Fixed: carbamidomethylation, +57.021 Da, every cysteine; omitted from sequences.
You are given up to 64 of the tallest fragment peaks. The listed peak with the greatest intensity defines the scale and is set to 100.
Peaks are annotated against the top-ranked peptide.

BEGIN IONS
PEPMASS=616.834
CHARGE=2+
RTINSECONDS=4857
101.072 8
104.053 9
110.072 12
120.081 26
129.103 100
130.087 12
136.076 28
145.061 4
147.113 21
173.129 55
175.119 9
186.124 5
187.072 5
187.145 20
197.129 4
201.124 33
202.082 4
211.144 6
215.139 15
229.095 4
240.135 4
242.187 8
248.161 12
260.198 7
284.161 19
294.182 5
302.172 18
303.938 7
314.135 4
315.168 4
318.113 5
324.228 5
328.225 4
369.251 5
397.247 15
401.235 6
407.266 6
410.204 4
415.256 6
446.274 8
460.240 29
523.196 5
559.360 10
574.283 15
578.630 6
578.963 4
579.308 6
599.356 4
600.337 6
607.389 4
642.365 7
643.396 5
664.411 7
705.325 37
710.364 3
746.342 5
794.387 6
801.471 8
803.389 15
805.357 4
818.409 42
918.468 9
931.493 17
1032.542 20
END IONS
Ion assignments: [(147.113, "y1"), (248.161, "y2"), (460.240, "y4"), (574.283, "y5"), (705.325, "y6"), (818.409, "y7"), (931.493, "y8"), (1032.542, "y9"), (201.124, "b2"), (302.172, "b3"), (415.256, "b4"), (129.103, "y1-18"), (130.087, "y1-17"), (284.161, "b3-18"), (397.247, "b4-18"), (173.129, "a2"), (187.145, "internal LT-28"), (197.129, "internal LT-18"), (215.139, "internal LT"), (314.135, "internal PDT"), (328.225, "internal LTL"), (104.053, "imm(M)")]
Candidate: SLTLLMNPDTK (prob. 99%)
Modifications: none; Formula: C53H93N13O18S; Explained intensity: 63%; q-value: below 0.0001; Protein's organism: Mus musculus; Measured neutral mass: 1231.653 Da; Residues whose order the peaks leave open: S1-L2, P8-D9

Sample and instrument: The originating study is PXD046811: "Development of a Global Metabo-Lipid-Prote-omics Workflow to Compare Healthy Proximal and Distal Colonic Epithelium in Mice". The sample material stems from Mus musculus. The sample: genotype: wild type; health: healthy. Protease: trypsin. The instrument in this experiment was Q Exactive HF-X; ions were fragmented by HCD.